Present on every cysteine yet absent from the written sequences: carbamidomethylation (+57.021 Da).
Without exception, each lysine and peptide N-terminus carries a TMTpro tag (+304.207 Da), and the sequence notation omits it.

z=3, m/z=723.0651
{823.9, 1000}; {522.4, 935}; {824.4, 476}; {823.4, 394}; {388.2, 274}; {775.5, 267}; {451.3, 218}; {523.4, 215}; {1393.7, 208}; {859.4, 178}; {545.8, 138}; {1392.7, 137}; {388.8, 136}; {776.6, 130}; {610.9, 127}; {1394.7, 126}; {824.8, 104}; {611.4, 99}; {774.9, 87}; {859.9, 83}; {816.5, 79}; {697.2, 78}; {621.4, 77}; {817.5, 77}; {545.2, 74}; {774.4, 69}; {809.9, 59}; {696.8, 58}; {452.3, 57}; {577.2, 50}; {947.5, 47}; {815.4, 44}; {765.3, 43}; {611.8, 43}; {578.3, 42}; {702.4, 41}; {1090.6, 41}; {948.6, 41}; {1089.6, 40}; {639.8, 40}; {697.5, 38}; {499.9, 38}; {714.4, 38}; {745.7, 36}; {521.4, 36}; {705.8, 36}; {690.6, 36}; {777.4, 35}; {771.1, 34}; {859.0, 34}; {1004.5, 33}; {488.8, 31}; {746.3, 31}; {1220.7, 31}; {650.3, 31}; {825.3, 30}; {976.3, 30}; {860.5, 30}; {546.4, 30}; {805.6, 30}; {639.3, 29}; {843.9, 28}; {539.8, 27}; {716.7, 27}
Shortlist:
#1 GNINICLMGDPGVAK (99%)
Formula: C81[13C]14H161N21[15N]4O27S2; Calculated mass: 2166.1786 Da; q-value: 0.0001; Protein match: DNA replication licensing factor MCM7 (MCM7, P33993); Taxon: Homo sapiens; Order taken from the database: G1-I5, C6-L7, P11-G12
What each peak is:
- 388.2: y5++
- 451.3: y1+
- 452.3: y1+ isotope
- 522.4: y2+
- 523.4: y2+ isotope
- 539.8: y8++
- 545.8: b7++
- 610.9: b8++
- 621.4: y3+
- 639.3: b9++
- 775.5: y5+
- 776.6: y5+ isotope
- 816.5: b5+
- 823.4: b13++
- 859.0: b14++
- 947.5: y7+
- 1089.6: b7+
- 1220.7: b8+
- 1392.7: b10+

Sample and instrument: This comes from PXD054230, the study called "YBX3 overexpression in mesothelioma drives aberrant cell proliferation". The biological material was derived from Homo sapiens. Recorded for this sample: material: cultured cells; mixed conditions: mesothelioma patient-derived cell lines 7T, 8T, 13T and healthy primary control cells. Enzymatic digestion was performed using trypsin. Instrument: Orbitrap Fusion Lumos; fragmentation: CID. Low-resolution MS/MS; allow 0.5 m/z on fragment masses.